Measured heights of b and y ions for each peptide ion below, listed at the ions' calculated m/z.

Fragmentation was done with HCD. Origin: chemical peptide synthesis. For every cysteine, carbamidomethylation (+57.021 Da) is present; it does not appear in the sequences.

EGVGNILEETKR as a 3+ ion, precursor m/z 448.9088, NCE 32
(175.119, 25) = y1
(187.071, 9) = b2
(202.634, 4) = y3 2+
(267.156, 2) = y4 2+
(303.214, 5) = y2
(331.677, 10) = y5 2+
(388.219, 43) = y6 2+
(404.262, 21) = y3
(444.761, 24) = y7 2+
(457.204, 2) = b5
(501.783, 10) = y8 2+
(530.293, 58) = y9 2+
(533.304, 45) = y4
(570.288, 2) = b6
(579.828, 4) = y10 2+
(608.338, 2) = y11 2+
(662.347, 100) = y5
(775.431, 77) = y6
(888.515, 8) = y7
(1059.579, 2) = y9

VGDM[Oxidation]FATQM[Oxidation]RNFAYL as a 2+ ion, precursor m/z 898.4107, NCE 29
(132.102, 4) = y1
(157.097, 5) = b2
(272.124, 51) = b3
(295.165, 86) = y2
(366.202, 6) = y3
(419.159, 47) = b4
(513.271, 5) = y4
(566.228, 28) = b5
(585.258, 6) = b10 2+
(637.265, 35) = b6
(642.279, 62) = b11 2+
(715.813, 90) = b12 2+
(751.332, 74) = b13 2+
(783.415, 36) = y6
(832.863, 19) = b14 2+
(930.450, 34) = y7
(1058.509, 38) = y8
(1159.556, 100) = y9
(1169.508, 7) = b10
(1230.594, 85) = y10
(1283.551, 10) = b11
(1377.662, 35) = y11
(1430.619, 16) = b12
(1501.656, 32) = b13

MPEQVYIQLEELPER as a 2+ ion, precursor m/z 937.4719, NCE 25
(358.143, 13) = b3
(401.214, 40) = y3
(486.202, 20) = b4
(514.298, 13) = y4
(585.270, 40) = b5
(643.341, 13) = y5
(748.333, 20) = b6
(772.384, 27) = y6
(861.417, 20) = b7
(871.952, 33) = y14 2+
(885.468, 33) = y7
(1013.526, 53) = y8
(1126.610, 40) = y9
(1289.674, 100) = y10
(1360.645, 13) = b11
(1388.742, 33) = y11
(1473.729, 7) = b12
(1516.801, 13) = y12

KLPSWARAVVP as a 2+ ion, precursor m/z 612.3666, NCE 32
(116.071, 48) = y1
(215.139, 12) = y2
(242.186, 21) = b2
(420.248, 4) = b7 2+
(491.777, 18) = y9 2+
(505.301, 11) = b9 2+
(541.346, 6) = y5
(548.319, 2) = y10 2+
(554.835, 18) = b10 2+
(612.383, 31) = y6
(798.462, 7) = y7
(839.489, 6) = b7
(885.494, 12) = y8
(982.547, 100) = y9
(1009.594, 5) = b9
(1095.631, 7) = y10
(1108.663, 7) = b10